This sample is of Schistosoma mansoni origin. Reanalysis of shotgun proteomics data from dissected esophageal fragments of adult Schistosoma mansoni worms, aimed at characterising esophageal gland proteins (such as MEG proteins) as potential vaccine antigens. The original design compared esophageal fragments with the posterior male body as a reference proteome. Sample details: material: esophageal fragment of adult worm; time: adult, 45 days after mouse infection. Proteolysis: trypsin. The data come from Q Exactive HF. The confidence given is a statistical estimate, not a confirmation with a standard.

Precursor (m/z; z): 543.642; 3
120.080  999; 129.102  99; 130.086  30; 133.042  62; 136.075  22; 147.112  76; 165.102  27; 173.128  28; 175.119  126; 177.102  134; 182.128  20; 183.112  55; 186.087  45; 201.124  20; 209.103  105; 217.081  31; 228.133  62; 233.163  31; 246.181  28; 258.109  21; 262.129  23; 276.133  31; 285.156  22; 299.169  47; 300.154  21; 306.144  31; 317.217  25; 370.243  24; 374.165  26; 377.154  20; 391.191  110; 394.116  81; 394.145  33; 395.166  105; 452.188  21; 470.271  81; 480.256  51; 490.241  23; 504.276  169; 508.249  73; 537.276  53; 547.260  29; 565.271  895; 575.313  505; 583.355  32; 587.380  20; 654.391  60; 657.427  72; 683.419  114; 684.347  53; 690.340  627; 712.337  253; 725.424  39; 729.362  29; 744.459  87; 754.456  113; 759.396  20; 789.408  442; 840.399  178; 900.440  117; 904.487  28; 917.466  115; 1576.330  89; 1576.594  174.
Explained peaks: 147.112 (y_1), 246.181 (y_2), 657.427 (y_6), 744.459 (y_7), 904.487 (y_8), 470.271 (b_4), 583.355 (b_5), 654.391 (b_6), 725.424 (b_7), 129.102 (y_1-H2O), 130.086 (y_1-NH3), 120.080 (b_2-H2O++), 177.102 (b_3-H2O++), 299.169 (int. IAN), 133.042 (imm(C(cam)))
Putative IDs:
- KQNVLAAC(cam)SIANIVK (prob. 0.99)
Modifications: carbamidomethylation on C8
Elemental formula: C70H125N21O21S
Monoisotopic mass: 1627.9080 Da
Share of listed intensity explained: 26%
Bond coverage: 8 of 14
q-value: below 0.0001
Protein match: T-complex protein 1 subunit alpha (A0A3Q0KCS6)
Protein positions: 16-30
Precursor neutral mass: 1627.904 Da
Order not shown by the fragments: K1-V4, I10-I13
Likely interfering peptide: HAADLGFQVDALSER (3+), giving 175.119 (y_1), 209.103 (b_2), 391.191 (y_3), 395.166 (b_4), 504.276 (y_4), 508.249 (b_5), 565.271 (b_6), 575.313 (y_5), 690.340 (y_6), 712.337 (b_7), 789.408 (y_7), 840.399 (b_8), 917.466 (y_8)